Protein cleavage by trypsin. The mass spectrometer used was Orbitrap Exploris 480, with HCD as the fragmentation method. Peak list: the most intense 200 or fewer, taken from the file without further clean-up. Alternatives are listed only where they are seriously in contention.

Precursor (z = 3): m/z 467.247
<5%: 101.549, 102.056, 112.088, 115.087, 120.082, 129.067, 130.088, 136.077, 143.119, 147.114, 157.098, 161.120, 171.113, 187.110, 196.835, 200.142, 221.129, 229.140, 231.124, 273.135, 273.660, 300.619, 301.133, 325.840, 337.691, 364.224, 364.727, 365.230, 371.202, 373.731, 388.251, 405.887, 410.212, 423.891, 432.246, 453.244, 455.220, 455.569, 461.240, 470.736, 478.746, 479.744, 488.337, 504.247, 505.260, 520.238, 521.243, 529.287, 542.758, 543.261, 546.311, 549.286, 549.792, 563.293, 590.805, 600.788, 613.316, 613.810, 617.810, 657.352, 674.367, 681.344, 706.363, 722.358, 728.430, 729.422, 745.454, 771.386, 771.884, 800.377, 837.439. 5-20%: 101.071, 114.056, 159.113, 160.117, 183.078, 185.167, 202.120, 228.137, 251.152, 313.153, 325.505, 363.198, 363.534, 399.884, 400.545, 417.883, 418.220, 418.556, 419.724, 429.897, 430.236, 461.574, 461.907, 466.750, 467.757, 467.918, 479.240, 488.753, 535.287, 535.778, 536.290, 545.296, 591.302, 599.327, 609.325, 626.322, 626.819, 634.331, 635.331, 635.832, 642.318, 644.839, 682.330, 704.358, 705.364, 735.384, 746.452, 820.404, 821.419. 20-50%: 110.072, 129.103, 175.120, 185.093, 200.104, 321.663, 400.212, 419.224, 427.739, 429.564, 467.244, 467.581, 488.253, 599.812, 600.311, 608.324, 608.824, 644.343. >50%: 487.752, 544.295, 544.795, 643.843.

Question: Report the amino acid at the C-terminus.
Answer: Arginine (R)

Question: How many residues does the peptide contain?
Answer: Residues: 12.

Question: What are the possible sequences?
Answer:
#1 [Acetyl]-AAQLHYQGTGRR (confident, 99%)

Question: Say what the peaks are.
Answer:
imm(Q): 101.071
imm(H): 110.072
imm(R-NH3): 112.088
b1: 114.056
imm(Y): 136.077
a2: 157.098
y1: 175.120
b2: 185.093
internal-AQ: 200.104
internal-LH: 251.152
internal-HY-CO: 273.135
y5^2: 273.660
internal-HY: 301.133
b3: 313.153
y6^2: 337.691
y9^3: 363.198
y9^3+i: 363.534
y10^3: 405.887
y7^2: 419.224
y7^2+i: 419.724
y11^3: 429.564
y11^3+i: 429.897
y11^3+2i: 430.236
p-H2O^3: 461.240
p-NH3^3: 461.574
p-NH3^3+i: 461.907
p^3: 467.244
p^3+i: 467.581
p^3+2i: 467.918
y8-H2O^2: 478.746
y8-NH3^2: 479.240
y8-NH3^2+i: 479.744
y8^2: 487.752
y8^2+i: 488.253
y8^2+2i: 488.753
y5-NH3: 529.287
y9-H2O^2: 535.287
y9-NH3^2: 535.778
y9^2: 544.295
y9^2+i: 544.795
y9^2+2i: 545.296
y5: 546.311
b5: 563.293
y10-NH3^2: 599.812
y10-NH3^2+i: 600.311
y10^2: 608.324
y10^2+i: 608.824
y10^2+2i: 609.325
b11^2: 613.316
y11-NH3^2: 635.331
y11-NH3^2+i: 635.832
y11^2: 643.843
y11^2+i: 644.343
y11^2+2i: 644.839
y6-NH3: 657.352
y6: 674.367
y7-NH3: 820.404
y7: 837.439